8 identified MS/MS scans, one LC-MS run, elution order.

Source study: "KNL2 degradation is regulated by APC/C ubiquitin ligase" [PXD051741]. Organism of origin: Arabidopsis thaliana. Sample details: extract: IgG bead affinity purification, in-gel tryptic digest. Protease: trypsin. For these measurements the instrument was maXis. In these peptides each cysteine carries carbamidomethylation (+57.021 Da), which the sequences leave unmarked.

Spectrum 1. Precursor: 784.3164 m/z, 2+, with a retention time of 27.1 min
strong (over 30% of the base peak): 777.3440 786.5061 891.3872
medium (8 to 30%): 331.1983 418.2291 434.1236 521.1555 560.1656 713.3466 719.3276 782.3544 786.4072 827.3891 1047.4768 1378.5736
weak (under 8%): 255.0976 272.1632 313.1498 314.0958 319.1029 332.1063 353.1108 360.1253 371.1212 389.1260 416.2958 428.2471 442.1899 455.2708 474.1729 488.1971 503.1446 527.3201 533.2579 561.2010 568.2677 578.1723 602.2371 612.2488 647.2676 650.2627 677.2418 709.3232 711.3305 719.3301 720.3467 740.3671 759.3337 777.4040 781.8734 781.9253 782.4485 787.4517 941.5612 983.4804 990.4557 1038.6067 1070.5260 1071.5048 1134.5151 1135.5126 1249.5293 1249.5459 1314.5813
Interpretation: (ac)-M(ox)EDSGVNPM(ox)DSPSK (0.99)
PTMs: acetylation on the N-terminus, oxidation on M1 and oxidation on M9 | Molecular formula: C61H98N16O28S2 | Matched intensity: 49%
Fragment ions:
  331.1983 y3
  418.2291 y4
  533.2579 y5
  777.3440 y7
  891.3872 y8
  990.4557 y9
  1047.4768 y10
  1134.5151 y11
  1249.5293 y12
  1378.5736 y13
  434.1236 b3
  521.1555 b4
  578.1723 b5
  677.2418 b6
  713.3466 y7-CH4SO
  759.3337 y7-H2O
  827.3891 y8-CH4SO
  983.4804 y10-CH4SO
  1314.5813 y13-CH4SO
  255.0976 b2-CH4SO
  503.1446 b4-H2O
  560.1656 b5-H2O
  314.0958 int. EDS-H2O
  332.1063 int. EDS
  360.1253 int. PM(ox)D
  1135.5126 y11 iso1

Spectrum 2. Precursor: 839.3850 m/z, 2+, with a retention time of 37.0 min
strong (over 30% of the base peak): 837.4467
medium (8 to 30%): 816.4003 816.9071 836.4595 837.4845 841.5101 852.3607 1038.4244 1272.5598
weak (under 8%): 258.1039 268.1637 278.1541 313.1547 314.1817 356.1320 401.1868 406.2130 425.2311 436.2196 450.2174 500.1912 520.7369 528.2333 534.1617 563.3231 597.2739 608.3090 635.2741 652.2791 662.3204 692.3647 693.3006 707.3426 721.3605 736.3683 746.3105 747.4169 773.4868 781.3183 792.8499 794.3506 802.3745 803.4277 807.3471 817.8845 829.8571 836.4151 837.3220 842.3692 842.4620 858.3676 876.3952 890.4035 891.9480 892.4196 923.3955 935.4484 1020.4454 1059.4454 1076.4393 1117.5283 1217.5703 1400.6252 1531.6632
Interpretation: RFEEMTYTVDQMK (0.90)
PTMs: none | Molecular formula: C72H112N18O24S2 | Matched intensity: 11%
Fragment ions:
  278.1541 y2
  406.2130 y3
  721.3605 y6
  693.3006 b5
  794.3506 b6
  1272.5598 b10
  1400.6252 b11
  1531.6632 b12
  520.7369 b8-H2O²⁺

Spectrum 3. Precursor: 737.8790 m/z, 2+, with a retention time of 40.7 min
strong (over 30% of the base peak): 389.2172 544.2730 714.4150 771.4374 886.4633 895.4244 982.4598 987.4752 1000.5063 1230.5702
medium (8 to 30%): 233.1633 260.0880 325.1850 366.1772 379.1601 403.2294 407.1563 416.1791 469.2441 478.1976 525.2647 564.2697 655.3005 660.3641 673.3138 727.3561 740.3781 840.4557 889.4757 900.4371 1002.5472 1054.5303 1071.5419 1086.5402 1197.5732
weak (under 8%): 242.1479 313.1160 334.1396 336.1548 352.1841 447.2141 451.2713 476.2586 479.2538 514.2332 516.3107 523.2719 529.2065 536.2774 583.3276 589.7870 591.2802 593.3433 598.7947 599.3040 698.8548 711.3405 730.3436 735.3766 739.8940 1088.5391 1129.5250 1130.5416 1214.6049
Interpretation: FLQVSNLEPGNEK (0.99)
PTMs: none | Molecular formula: C65H103N17O22 | Matched intensity: 28%
Fragment ions:
  447.2141 y4
  544.2730 y5
  673.3138 y6
  900.4371 y8
  987.4752 y9
  1086.5402 y10
  1214.6049 y11
  389.2172 b3
  655.3005 y6-H2O
  1197.5732 y11-NH3
  598.7947 y11-H2O²⁺
  233.1633 a2
Probable co-eluting peptide: QLTFSPSFSSQSR/2 at m/z 736.36, with b2 242.1479, y5 564.2697, y6 711.3405, y8 895.4244, y9 982.4598, y10 1129.5250, y11 1230.5702

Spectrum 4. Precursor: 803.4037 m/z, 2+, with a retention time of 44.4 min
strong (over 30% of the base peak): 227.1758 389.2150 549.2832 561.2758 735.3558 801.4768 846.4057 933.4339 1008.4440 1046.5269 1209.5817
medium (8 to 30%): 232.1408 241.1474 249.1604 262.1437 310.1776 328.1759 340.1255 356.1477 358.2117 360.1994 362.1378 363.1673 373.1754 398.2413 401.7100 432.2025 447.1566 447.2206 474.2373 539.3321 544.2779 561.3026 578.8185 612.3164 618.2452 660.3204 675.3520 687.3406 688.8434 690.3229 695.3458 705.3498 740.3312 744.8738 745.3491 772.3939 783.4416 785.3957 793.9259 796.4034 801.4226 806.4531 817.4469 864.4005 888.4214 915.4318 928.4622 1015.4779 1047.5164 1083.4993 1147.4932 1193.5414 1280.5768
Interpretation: LLVSSNQEWGLM(ox)GR (0.99)
PTMs: oxidation on M12 | Molecular formula: C69H112N20O22S | Matched intensity: 15%
Fragment ions:
  232.1408 y2
  549.2832 y5
  735.3558 y6
  864.4005 y7
  1193.5414 y10
  1280.5768 y11
  690.3229 y12²⁺
  227.1758 b2
  928.4622 y8-CH4SO

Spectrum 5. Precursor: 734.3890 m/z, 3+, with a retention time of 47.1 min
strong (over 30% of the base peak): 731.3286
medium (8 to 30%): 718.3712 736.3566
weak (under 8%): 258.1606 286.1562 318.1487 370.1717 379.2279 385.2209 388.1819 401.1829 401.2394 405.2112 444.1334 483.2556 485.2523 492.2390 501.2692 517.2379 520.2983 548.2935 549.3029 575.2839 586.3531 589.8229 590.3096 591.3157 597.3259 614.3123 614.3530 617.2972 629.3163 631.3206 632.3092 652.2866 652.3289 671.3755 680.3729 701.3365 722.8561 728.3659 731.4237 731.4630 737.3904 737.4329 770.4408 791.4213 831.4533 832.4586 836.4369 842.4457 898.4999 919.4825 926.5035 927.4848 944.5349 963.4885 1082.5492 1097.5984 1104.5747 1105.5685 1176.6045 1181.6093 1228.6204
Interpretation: KSENVLVQQACILQSNLEK (0.90)
PTMs: only the fixed ones | Molecular formula: C93H161N27O32S | Matched intensity: 16%
Fragment ions:
  590.3096 y5
  718.3712 y6
  831.4533 y7
  944.5349 y8
  1104.5747 y9
  652.3289 y11²⁺
  671.3755 b6
  770.4408 b7
  898.4999 b8
  1097.5984 b10
  549.3029 b10²⁺
  629.3163 b11²⁺
  701.3365 y6-NH3
  1105.5685 y9 iso1

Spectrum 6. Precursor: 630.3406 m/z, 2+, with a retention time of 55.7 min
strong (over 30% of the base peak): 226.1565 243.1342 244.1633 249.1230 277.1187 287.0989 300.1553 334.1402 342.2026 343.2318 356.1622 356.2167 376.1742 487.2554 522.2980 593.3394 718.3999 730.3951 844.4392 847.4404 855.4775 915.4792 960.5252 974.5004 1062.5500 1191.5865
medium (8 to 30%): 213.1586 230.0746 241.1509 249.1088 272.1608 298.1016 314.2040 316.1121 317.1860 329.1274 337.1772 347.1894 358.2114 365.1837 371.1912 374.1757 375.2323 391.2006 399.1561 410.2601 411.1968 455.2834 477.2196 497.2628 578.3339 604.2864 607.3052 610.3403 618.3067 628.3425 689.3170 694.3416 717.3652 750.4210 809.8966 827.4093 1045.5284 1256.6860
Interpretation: AEVLELMMVPK (0.99)
PTMs: none | Molecular formula: C56H98N12O16S2 | Matched intensity: 18%
Fragment ions:
  244.1633 y2
  343.2318 y3
  718.3999 y6
  847.4404 y7
  960.5252 y8
  300.1553 b3
  226.1565 y2-H2O
  272.1608 a3

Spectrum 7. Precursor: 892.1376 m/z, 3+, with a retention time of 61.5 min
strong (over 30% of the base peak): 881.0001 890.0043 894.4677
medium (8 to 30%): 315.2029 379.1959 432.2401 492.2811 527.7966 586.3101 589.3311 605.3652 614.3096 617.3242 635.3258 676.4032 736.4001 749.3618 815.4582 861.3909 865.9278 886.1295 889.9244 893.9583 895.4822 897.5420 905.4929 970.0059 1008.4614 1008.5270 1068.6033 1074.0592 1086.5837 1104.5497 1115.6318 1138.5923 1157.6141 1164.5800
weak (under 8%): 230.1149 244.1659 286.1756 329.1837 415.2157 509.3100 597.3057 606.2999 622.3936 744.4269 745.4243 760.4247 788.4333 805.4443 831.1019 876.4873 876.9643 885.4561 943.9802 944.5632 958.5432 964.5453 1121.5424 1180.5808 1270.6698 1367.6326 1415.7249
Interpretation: IATLELFRPHGEAQDFLFIATER (0.90)
PTMs: none | Molecular formula: C123H188N32O35 | Matched intensity: 11%
Fragment ions:
  589.3311 y5
  736.4001 y6
  865.9278 y15²⁺
  943.9802 y16²⁺
  1074.0592 y18²⁺
  1138.5923 y19²⁺
  286.1756 b3
  944.5632 b8
  970.0059 b17²⁺
  230.1149 y4-NH3²⁺
  886.1295 prec-H2O³⁺

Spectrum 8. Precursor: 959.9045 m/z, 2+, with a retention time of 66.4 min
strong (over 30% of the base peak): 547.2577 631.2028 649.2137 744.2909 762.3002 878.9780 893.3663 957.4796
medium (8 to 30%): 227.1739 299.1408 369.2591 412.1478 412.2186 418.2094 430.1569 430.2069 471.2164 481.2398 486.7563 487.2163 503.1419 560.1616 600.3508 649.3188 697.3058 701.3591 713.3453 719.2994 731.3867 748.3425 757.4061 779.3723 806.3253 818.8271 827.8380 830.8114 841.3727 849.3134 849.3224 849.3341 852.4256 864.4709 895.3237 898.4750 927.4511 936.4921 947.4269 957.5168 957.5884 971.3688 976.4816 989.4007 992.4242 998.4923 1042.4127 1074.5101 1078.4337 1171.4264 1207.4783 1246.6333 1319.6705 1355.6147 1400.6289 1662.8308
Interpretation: EM(ox)EDGALSSAAEEGNFVF (0.90)
PTMs: oxidation on M2 | Molecular formula: C81H119N19O33S | Matched intensity: 28%
Fragment ions:
  412.2186 y3
  841.3727 y7
  649.2137 b6
  762.3002 b7
  849.3341 b8
  1078.4337 b11
  1207.4783 b12
  503.1419 b4-H2O
  560.1616 b5-H2O
  631.2028 b6-H2O
  744.2909 b7-H2O
  989.4007 b10-H2O
  418.2094 int. GNFV
  430.1569 int. EEGN